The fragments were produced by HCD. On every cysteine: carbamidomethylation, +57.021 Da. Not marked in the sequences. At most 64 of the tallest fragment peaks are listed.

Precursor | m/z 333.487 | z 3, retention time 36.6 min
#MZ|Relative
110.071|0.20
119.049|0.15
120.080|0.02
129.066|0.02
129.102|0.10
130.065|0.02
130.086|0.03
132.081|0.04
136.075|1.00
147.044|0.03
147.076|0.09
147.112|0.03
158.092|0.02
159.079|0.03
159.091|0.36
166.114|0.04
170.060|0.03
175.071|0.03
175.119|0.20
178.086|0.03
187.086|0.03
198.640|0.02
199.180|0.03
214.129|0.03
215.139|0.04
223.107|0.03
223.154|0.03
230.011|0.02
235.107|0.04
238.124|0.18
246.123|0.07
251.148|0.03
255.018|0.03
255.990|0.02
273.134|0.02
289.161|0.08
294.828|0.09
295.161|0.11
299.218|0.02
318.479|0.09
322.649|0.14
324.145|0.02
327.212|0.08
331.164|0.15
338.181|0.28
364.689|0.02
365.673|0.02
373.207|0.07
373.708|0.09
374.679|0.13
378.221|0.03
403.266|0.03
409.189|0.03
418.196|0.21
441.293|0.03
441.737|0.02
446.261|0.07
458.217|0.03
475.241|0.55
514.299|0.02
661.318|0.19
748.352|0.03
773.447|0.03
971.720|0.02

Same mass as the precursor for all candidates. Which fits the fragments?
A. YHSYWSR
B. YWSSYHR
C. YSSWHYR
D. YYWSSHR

C, sequence YSSWHYR. b and y ions that find a matching peak: 2 for A, 4 for B, 9 for C and 2 for D.

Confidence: near certain
Peak assignments: 110.071 -> imm H; 136.075 -> imm Y; 147.076 -> int SS-CO; 158.092 -> y1-NH3; 159.091 -> imm W; 175.071 -> int SS; 175.119 -> y1; 223.107 -> a2; 238.124 -> y3++; 322.649 -> y4-NH3++; 324.145 -> int WH; 331.164 -> y4++; 338.181 -> y2; 365.673 -> y5-H2O++; 374.679 -> y5++; 409.189 -> y6-H2O++; 418.196 -> y6++; 458.217 -> y3-NH3; 475.241 -> y3; 661.318 -> y4; 748.352 -> y5